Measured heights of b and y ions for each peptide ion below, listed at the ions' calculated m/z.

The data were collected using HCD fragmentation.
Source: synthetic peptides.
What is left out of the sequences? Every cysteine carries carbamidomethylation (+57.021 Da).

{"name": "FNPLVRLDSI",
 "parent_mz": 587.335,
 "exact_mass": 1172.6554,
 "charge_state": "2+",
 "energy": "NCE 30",
 "mass_to_charge": [132.10,219.13,262.12,359.17,456.78,472.26,513.80,603.35,702.41,815.50,912.55,955.54,1026.59],
 "relInt": [60,60,340,20,999,10,20,120,270,140,969,30,30],
 "ion": ["y1","y2","b2","b3","y8^2+","b4","y9^2+","y5","y6","y7","y8","b8","y9"]}

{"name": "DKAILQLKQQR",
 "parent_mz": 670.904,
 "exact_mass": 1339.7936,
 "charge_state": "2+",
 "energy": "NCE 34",
 "mass_to_charge": [175.12,244.13,303.18,315.17,391.74,428.25,431.24,457.28,513.82,541.33,549.34,559.33,613.39,669.39,672.42,782.48,800.47,910.57,913.56,1026.64,1097.68],
 "relInt": [190,320,80,480,30,280,210,140,130,90,300,310,170,40,380,60,659,10,999,340,280],
 "ion": ["y1","b2","y2","b3","b7^2+","b4","y3","y7^2+","y8^2+","b5","y9^2+","y4","y10^2+","b6","y5","b7","y6","b8","y7","y8","y9"]}

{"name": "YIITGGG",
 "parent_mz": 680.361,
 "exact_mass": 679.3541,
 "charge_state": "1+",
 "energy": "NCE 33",
 "mass_to_charge": [133.06,190.08,277.15,291.13,390.24,404.21,491.29],
 "relInt": [80,140,999,410,140,130,80],
 "ion": ["y2","y3","b2","y4","b3","y5","b4"]}

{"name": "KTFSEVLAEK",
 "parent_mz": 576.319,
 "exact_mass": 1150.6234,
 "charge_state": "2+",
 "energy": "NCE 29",
 "mass_to_charge": [147.11,230.15,276.16,347.19,377.22,403.23,460.28,461.75,503.27,559.34,593.29,688.39,692.36,775.42,805.45,876.48,922.49,1005.53,1023.54],
 "relInt": [238,155,143,226,36,12,167,12,24,119,48,83,107,333,119,143,797,274,999],
 "ion": ["y1","b2","y2","y3","b3","b7^2+","y4","y8^2+","b9^2+","y5","b5","y6","b6","y7","b7","b8","y8","b9","y9"]}

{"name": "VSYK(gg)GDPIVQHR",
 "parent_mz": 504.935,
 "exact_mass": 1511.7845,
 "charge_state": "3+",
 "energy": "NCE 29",
 "mass_to_charge": [175.12,187.11,220.62,270.16,312.18,326.70,375.22,382.68,431.21,432.74,440.24,461.25,539.30,582.32,592.31,649.33,652.39,663.85,707.37,749.44,764.36,861.41,864.47,921.49,974.49,1163.63],
 "relInt": [130,120,10,90,150,10,470,30,40,20,470,80,999,220,50,10,150,190,260,470,190,70,50,220,90,20],
 "ion": ["y1","b2","y3^2+","y4^2+","y2","y5^2+","y6^2+","b6^2+","b7^2+","y7^2+","y3","y8^2+","y4","y9^2+","b4","b5","y5","y10^2+","y11^2+","y6","b6","b7","y7","y8","b8","y9"]}

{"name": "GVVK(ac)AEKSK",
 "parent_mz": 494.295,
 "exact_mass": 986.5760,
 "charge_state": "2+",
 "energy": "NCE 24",
 "mass_to_charge": [147.11,157.10,234.14,256.17,362.24,366.72,416.25,426.27,465.78,491.28,497.31,562.32,626.35,732.43,754.45,831.49,841.48],
 "relInt": [300,280,190,150,190,170,999,140,70,130,90,480,90,549,30,490,110],
 "ion": ["y1","b2","y2","b3","y3","y6^2+","y7^2+","b4","y8^2+","y4","b5","y5","b6","y6","b7","y7","b8"]}

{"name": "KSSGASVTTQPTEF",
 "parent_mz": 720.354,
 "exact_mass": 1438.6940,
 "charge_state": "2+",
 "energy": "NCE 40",
 "mass_to_charge": [166.09,216.13,295.13,303.17,359.69,360.19,396.18,431.22,493.23,518.26,617.33,718.37,819.42,947.48],
 "relInt": [999,149,276,42,85,85,298,383,914,638,999,446,255,574],
 "ion": ["y1","b2","y2","b3","b8^2+","b4","y3","b5","y4","b6","b7","b8","b9","b10"]}